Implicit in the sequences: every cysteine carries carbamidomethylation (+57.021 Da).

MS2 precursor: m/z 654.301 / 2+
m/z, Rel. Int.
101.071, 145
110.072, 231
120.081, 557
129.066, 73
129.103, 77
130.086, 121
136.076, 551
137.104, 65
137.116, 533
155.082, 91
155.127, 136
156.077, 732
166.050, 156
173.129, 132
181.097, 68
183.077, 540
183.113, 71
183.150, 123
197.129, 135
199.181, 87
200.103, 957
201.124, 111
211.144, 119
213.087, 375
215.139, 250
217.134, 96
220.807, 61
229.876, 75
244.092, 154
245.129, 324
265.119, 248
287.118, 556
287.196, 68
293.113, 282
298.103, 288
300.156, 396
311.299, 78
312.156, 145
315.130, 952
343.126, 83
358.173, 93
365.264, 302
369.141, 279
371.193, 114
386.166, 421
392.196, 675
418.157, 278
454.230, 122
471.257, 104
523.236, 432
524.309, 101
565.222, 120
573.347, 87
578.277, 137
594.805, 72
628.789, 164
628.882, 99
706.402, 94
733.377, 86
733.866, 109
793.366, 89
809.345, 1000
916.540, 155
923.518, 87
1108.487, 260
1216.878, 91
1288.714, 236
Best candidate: AQDALPFFMMH, confident, 99%
Formula: C60H86N14O15S2; Intensity explained: 61%; Protein match: Cytoskeleton-associated protein 5 (CKAP5, Q14008); Residues: 1038-1048; Protein's organism: Homo sapiens; Neutral mass: 1306.587 Da; Order not shown by the fragments: A1-Q2, P6-F7
Peak annotations: 101.071 -> imm Q; 110.072 -> imm H; 120.081 -> imm F; 156.077 -> y1; 183.077 -> b2-NH3; 183.150 -> internal LP-CO; 200.103 -> b2; 211.144 -> internal LP; 217.134 -> internal PF-CO; 244.092 -> internal QD; 245.129 -> internal PF; 287.118 -> y2; 298.103 -> b3-NH3; 300.156 -> internal DAL; 315.130 -> b3; 358.173 -> a4; 369.141 -> b4-NH3; 386.166 -> b4; 392.196 -> internal PFF; 418.157 -> y3; 523.236 -> internal PFFM; 565.222 -> y4; 809.345 -> y6; 1108.487 -> y9

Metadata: Species: Homo sapiens. Fragmentation method: HCD.